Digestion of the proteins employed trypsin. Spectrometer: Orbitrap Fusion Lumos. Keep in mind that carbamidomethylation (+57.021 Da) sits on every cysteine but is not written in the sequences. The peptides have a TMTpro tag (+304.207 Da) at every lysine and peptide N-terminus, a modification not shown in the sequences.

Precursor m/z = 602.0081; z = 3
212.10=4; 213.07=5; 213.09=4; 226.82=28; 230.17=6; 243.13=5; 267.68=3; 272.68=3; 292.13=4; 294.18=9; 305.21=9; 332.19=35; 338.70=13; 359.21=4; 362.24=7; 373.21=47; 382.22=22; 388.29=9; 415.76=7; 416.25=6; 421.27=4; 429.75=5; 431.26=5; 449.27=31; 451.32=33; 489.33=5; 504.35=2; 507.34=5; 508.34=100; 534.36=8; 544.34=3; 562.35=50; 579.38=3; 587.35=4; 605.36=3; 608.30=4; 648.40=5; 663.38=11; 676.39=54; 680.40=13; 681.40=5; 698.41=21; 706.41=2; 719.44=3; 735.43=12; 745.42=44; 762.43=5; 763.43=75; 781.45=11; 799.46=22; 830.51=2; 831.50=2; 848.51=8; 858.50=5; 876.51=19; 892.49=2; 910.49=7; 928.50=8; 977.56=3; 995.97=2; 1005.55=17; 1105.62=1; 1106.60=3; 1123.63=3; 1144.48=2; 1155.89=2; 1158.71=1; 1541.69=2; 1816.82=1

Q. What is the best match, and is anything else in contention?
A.
1) GSINSLETW[Trp->Kynurenin]GK, probability 0.90

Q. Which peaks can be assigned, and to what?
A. LE internal (243.13), TW[Trp->Kynurenin] internal (292.13), intact tag (305.21), b1 (362.24), a2 (421.27), b2-H2O (431.26), b2 (449.27), y1 (451.32), y2 (508.34), a3 (534.36), b3-H2O (544.34), b3 (562.35), a4 (648.40), b4 (676.39), y3-H2O (680.40), y3 (698.41), a5 (735.43), b5-H2O (745.42), b5 (763.43), y4-H2O (781.45), y4 (799.46), a6 (848.51), b6-H2O (858.50), b6 (876.51), y5-H2O (910.49), y5 (928.50), a7 (977.56), b7 (1005.55), b8 (1106.60)

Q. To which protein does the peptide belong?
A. Small ribosomal subunit protein bS6 (rpsF, Q6MRP3), residues 41 to 51.

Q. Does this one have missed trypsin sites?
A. No site was missed.